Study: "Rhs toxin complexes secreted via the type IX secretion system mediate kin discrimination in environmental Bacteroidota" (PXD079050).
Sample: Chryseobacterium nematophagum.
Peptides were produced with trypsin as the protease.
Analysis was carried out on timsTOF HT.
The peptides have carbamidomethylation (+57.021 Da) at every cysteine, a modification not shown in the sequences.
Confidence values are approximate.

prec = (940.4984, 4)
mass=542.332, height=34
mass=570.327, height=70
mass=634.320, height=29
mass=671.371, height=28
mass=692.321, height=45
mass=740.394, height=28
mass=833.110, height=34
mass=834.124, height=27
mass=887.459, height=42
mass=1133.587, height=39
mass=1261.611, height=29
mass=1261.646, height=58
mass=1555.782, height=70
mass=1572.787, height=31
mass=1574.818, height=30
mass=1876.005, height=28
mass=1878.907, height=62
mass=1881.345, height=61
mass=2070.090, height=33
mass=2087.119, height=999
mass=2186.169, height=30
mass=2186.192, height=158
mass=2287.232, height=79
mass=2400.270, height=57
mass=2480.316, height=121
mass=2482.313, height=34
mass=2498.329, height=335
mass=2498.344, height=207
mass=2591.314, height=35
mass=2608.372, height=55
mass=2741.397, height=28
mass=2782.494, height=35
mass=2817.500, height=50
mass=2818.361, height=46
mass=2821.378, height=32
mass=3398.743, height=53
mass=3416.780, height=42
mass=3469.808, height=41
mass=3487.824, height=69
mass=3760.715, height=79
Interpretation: SAIAGGITSFIDQPNTVPNAVTQELLANKYEIGAQK, strong, 90%
Mods: none; Formula: C166H268N44O55; Mass error: +3.1 ppm; Intensity explained: 72%; Bonds covered: 11 of 35; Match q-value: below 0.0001
Explained peaks: 1876.005 y17 | 2087.119 y19 +PN | 2186.192 y20 +V | 2287.232 y21 +T | 2498.329 y23 +PN | 2741.397 y25 +DQ | 3416.780 y32 | 3487.824 y33 +A | 570.327 b7 | 671.371 b8 +T | 1133.587 b12 | 1261.646 b13 +Q | 2070.090 y19-NH3 | 2480.316 y23-H2O | 2608.372 y24-H2O | 3398.743 y32-H2O | 3469.808 y33-H2O | 740.394 b9-H2O | 887.459 b10-H2O | 1555.782 b16-H2O | 542.332 a7